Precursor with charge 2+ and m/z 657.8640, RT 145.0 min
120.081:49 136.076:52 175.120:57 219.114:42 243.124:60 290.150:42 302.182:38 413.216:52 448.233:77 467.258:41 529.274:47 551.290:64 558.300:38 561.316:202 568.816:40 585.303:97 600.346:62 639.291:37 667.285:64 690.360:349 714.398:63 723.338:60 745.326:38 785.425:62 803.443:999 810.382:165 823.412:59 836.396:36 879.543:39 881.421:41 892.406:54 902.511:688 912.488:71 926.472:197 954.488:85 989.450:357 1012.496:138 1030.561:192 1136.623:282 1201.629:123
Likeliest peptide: LGNQVIEIWSR - very high
Mods: none | Precursor mass error: +3.2 ppm | Share of listed intensity explained: 50% | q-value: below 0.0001 | Protein match: Probable UDP-N-acetylglucosamine--peptide N-acetylglucosaminyltransferase SPINDLY (BN1205_020750, B6KDM8) | Precursor neutral mass: 1313.713 Da | Order not fixed by the main ion series: G2-Q4, W9-S10
Peak labels:
120.081 49 ?
136.076 52 ?
175.120 57 y(1)
219.114 42 ?
243.124 60 ?
290.150 42 ?
302.182 38 ?
413.216 52 b(4)
448.233 77 y(3)
467.258 41 ?
529.274 47 ?
551.290 64 ?
558.300 38 ?
561.316 202 y(4)
568.816 40 ?
585.303 97 ?
600.346 62 ?
639.291 37 ?
667.285 64 ?
690.360 349 y(5)
714.398 63 ?
723.338 60 ?
745.326 38 ?
785.425 62 y(6)-H2O
803.443 999 y(6)
810.382 165 ?
823.412 59 ?
836.396 36 ?
879.543 39 ?
881.421 41 ?
892.406 54 ?
902.511 688 y(7)
912.488 71 ?
926.472 197 ?
954.488 85 ?
989.450 357 ?
1012.496 138 ?
1030.561 192 ?
1136.623 282 ?
1201.629 123 y(10)

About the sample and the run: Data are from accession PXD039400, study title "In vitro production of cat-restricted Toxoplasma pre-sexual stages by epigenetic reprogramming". The study covers Homo sapiens and Toxoplasma gondii RH. The digest was prepared with trypsin. Source instrument: Q Exactive HF.